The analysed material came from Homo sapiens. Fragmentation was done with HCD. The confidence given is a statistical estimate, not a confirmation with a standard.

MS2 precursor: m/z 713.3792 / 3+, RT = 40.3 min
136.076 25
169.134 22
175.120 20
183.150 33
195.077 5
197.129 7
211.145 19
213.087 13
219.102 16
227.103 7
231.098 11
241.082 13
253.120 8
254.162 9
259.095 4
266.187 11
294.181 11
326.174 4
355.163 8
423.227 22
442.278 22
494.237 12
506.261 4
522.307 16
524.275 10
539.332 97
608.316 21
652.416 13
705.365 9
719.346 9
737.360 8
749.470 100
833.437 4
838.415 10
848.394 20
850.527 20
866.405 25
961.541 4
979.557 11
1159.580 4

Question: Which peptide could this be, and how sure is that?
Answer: EEPRPQEPPVETPLPPGLR, high

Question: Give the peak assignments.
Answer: y7 = 749.470; y5 = 539.332; int. PL-CO = 183.150; b7 = 866.405; y4 = 442.278; int. PV-CO = 169.134; int. EPPV = 423.227; int. PRPQE = 608.316; y8 = 850.527; y1 = 175.120; b7-H2O = 848.394; int. PL = 211.145; y5-NH3 = 522.307; b2-H2O = 241.082; y6 = 652.416; b4-H2O = 494.237; int. PPV = 294.181; y9 = 979.557; a2 = 231.098; int. PPVET = 524.275; int. PR = 254.162; b6-H2O = 719.346; int. PQE = 355.163; b6 = 737.360; int. EP = 227.103; int. PV = 197.129; b10 = 1159.580; b2 = 259.095; y9-H2O = 961.541; int. PVE = 326.174